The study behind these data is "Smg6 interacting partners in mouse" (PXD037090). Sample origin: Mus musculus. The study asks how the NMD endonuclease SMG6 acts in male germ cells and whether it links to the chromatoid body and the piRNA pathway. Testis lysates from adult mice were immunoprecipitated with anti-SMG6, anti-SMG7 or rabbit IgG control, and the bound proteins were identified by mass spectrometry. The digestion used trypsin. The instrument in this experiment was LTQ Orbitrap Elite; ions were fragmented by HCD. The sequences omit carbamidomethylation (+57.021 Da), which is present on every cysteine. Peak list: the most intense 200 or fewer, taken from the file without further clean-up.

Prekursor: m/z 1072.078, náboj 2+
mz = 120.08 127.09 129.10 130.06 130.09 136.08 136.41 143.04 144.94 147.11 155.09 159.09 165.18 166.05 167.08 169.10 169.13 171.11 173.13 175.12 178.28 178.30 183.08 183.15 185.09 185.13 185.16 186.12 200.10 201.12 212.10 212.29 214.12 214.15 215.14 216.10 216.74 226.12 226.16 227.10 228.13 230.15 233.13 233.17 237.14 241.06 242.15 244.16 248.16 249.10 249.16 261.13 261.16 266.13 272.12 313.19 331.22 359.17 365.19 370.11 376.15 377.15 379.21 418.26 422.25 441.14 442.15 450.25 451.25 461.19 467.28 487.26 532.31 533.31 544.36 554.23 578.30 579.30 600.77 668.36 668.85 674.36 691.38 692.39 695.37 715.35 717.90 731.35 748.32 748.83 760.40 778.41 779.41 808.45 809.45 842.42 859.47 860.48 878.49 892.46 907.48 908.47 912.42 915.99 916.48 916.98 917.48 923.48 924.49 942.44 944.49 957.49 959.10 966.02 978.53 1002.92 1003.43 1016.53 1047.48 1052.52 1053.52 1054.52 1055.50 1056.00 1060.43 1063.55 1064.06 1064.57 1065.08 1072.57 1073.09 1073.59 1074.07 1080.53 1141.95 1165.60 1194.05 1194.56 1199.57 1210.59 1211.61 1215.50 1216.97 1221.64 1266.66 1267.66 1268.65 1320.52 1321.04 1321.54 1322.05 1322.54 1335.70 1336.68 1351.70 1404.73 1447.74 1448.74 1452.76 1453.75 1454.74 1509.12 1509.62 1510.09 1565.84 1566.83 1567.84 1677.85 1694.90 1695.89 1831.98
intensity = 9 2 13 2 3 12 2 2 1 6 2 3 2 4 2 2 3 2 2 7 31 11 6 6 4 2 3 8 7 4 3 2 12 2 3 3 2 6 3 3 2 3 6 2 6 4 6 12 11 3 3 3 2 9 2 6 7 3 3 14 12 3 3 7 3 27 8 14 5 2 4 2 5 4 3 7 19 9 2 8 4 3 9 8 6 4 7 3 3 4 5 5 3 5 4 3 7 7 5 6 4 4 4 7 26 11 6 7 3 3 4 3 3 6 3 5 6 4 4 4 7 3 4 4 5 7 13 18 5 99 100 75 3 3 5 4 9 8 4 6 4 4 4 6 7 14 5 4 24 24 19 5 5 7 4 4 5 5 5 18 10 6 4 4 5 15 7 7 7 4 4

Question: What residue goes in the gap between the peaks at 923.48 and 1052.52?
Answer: Taking the difference yields 129.04, in agreement with glutamate (E), residue mass 129.04.

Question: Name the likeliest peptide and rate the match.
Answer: NVVHQLSVTLEDLYNGITK 0.99

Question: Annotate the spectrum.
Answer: y1-H2O (129.10) | y1-NH3 (130.09) | imm Y (136.08) | y1 (147.11) | a2 (186.12) | b2 (214.12) | y2-H2O (230.15) | y2 (248.16) | y2 isotope (249.16) | b3 (313.19) | internal-VHQ (365.19) | internal-HQL (379.21) | y4 (418.26) | a4 (422.25) | b4 (450.25) | b4 isotope (451.25) | y5 (532.31) | b5 (578.30) | b5 isotope (579.30) | b12^2 (668.36) | b12^2 isotope (668.85) | b6-NH3 (674.36) | b6 (691.38) | b6 isotope (692.39) | y6 (695.37) | b7-H2O (760.40) | b7 (778.41) | y7 (808.45) | y7 isotope (809.45) | b8-H2O (859.47) | b8-H2O isotope (860.48) | y16-NH3^2 (907.48) | y16^2 (915.99) | y8 (923.48) | y8 isotope (924.49) | b9 (978.53) | y9 (1052.52) | p-NH3^2 (1063.55) | p-NH3^2 isotope (1064.06) | p-NH3^2 2nd isotope (1064.57) | y10 (1165.60) | y11 (1266.66) | b12 (1335.70) | y13 (1452.76) | y14 (1565.84)

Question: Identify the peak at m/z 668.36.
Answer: m/z 668.36, ion b12^2, the first 12 residues (NVVHQLSVTLED), charge 2+.

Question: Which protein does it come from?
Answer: DnaJ homolog subfamily A member 4 (Dnaja4, Q9JMC3), residues 107 to 125.

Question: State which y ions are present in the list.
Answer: y1, y2, y4, y5, y6, y7, y8, y9, y10, y11, y13, y14 and y16.

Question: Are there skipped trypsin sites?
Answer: There are none.